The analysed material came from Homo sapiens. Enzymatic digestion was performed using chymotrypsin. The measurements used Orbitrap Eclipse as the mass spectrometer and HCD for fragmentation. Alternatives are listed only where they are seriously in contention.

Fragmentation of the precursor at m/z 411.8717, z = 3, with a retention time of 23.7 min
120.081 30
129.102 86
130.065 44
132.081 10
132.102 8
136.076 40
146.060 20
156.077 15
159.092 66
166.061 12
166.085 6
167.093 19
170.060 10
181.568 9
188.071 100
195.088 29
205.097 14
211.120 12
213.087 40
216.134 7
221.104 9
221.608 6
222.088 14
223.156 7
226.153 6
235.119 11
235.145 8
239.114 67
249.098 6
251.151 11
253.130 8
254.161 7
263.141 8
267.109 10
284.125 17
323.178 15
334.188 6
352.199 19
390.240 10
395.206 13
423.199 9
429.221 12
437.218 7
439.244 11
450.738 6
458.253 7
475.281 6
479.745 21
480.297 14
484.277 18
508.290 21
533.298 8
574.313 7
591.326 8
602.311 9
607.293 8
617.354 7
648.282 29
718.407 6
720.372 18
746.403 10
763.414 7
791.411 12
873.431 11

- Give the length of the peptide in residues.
  10 residues.

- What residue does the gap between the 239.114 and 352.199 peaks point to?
  The difference is 113.085, which corresponds to leucine or isoleucine (L/I), residue mass 113.084.

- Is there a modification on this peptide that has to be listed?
  None.

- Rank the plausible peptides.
  THLKEHPDAW [secure, 99%]

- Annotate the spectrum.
  159.09 [imm(W)] | 205.10 [y1] | 211.12 [a2] | 221.10 [b2-H2O] | 239.11 [b2] | 284.13 [internal-PDA] | 334.19 [b3-H2O] | 352.20 [b3] | 395.21 [internal-KEH] | 479.75 [b8²⁺] | 480.30 [b4] | 508.29 [internal-HLKE] | 591.33 [b5-H2O] | 718.41 [a6] | 746.40 [b6]

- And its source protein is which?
  Exportin-1 (XPO1, O14980), residues 51 to 60.

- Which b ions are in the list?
  b2, b3, b4, b6 and b8.